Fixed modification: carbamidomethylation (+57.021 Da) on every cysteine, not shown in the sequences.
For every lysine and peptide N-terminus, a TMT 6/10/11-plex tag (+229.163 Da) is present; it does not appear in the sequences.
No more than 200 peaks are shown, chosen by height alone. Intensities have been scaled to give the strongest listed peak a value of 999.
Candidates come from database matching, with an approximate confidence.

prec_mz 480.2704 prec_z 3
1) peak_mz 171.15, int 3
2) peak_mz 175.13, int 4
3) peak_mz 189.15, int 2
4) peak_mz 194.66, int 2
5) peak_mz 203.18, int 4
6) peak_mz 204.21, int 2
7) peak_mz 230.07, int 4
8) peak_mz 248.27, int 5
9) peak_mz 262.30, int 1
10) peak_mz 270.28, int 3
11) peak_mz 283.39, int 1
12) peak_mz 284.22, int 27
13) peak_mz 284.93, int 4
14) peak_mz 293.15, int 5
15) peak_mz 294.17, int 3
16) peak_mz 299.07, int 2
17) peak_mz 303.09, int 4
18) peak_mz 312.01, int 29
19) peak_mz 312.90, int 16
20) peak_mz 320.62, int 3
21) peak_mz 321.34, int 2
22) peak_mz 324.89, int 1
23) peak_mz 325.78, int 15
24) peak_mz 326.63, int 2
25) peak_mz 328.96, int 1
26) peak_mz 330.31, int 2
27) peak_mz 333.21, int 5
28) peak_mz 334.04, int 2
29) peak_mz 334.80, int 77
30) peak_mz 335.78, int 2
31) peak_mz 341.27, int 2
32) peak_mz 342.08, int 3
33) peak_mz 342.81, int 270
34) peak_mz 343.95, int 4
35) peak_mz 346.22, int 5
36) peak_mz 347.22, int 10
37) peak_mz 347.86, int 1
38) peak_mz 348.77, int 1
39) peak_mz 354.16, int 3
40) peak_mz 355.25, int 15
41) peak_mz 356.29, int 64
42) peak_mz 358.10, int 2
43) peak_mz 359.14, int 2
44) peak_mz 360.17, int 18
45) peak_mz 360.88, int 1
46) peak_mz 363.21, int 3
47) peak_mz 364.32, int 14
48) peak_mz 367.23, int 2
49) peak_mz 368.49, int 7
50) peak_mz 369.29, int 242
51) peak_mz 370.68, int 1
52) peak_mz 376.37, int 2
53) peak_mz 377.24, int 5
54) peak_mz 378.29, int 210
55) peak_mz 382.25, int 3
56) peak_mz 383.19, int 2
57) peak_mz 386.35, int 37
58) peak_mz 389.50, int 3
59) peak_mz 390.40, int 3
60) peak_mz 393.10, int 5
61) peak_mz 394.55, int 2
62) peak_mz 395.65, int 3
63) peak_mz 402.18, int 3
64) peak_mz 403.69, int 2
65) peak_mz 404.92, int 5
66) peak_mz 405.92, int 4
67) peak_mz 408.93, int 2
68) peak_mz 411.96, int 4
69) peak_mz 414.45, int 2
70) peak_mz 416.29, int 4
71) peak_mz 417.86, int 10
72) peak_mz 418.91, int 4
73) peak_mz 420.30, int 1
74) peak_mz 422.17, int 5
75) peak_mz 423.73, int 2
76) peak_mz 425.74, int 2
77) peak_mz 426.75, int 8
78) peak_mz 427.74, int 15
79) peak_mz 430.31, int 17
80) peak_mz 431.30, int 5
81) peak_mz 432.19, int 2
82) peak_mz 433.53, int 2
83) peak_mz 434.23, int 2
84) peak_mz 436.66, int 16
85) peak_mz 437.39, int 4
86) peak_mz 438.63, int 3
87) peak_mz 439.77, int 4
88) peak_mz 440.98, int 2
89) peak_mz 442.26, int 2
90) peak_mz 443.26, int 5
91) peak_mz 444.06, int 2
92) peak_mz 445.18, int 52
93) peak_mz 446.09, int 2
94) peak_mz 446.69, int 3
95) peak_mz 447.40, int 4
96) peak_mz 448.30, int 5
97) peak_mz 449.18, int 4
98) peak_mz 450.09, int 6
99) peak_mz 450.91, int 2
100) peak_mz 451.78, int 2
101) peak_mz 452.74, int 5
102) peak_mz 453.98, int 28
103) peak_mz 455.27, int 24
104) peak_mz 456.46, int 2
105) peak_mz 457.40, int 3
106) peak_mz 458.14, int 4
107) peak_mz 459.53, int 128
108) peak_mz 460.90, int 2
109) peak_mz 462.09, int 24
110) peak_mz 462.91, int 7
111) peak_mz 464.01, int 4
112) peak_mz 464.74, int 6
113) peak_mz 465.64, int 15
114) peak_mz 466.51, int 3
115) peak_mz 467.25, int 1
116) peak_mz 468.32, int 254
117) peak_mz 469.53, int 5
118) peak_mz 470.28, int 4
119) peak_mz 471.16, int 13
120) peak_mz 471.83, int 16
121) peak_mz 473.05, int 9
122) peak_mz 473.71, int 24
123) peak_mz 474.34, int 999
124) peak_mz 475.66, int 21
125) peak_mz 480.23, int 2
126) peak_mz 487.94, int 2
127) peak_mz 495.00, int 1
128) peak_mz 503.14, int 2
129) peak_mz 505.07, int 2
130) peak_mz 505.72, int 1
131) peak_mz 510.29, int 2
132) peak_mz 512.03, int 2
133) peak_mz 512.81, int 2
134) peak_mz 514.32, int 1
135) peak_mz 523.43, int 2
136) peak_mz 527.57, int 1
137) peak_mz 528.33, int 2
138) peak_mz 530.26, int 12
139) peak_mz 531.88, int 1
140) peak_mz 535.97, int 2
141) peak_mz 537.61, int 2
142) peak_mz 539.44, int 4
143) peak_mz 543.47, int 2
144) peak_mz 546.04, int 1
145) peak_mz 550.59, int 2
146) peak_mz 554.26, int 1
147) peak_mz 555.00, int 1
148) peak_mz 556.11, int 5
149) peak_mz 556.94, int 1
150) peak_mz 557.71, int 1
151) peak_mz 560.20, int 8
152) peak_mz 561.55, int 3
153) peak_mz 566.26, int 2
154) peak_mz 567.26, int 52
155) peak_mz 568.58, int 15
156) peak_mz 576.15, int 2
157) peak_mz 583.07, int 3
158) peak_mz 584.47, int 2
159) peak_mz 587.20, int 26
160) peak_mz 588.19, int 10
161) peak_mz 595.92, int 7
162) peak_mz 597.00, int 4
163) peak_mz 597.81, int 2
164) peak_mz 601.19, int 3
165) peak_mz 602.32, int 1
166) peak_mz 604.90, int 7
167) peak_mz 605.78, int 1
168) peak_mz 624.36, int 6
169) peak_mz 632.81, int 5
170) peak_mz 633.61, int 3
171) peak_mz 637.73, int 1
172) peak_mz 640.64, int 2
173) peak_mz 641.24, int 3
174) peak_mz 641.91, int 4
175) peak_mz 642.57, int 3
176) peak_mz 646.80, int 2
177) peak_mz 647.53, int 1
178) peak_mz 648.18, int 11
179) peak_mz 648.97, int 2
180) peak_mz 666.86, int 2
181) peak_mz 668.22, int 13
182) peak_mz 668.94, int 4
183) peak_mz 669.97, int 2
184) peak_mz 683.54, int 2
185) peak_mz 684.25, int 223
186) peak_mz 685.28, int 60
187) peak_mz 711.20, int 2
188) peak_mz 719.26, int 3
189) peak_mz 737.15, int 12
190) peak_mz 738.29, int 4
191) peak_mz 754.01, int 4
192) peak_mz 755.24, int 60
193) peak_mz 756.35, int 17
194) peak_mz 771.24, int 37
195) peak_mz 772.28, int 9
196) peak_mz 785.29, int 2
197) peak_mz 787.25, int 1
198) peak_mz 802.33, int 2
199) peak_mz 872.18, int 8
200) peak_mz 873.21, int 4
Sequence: TVHTSPGGGLGAR
Assignment confidence: confident
Modified residues: only the fixed ones
Error: +0.2 ppm
Explained intensity: 63%
Backbone bonds with an ion: 4 of 12
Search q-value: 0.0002
Protein match: Phospholipid phosphatase-related protein type 4 (Plppr4, Q7TME0)
Location: 33-45
Protein's organism: Mus musculus
Neutral mass: 1437.789 Da
Interpreted peaks: b(3)++ = 284.22, b(4)++ = 334.80, y(8)++ = 342.81, b(5)-H2O++ = 369.29, b(5)++ = 378.29, y(9)++ = 386.35, p-H2O+++ = 474.34, b(3) = 567.26, y(7) = 587.20, y(7) M+1 = 588.19, y(8) = 684.25, y(8) M+1 = 685.28, b(5) = 755.24, b(5) M+1 = 756.35, y(9) = 771.24, y(9) M+1 = 772.28

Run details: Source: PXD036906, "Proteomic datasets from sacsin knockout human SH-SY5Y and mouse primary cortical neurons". The analysed material came from Mus musculus. Protease used: trypsin. Fragmented by CID. Expect fragment mass errors of up to 0.5 m/z.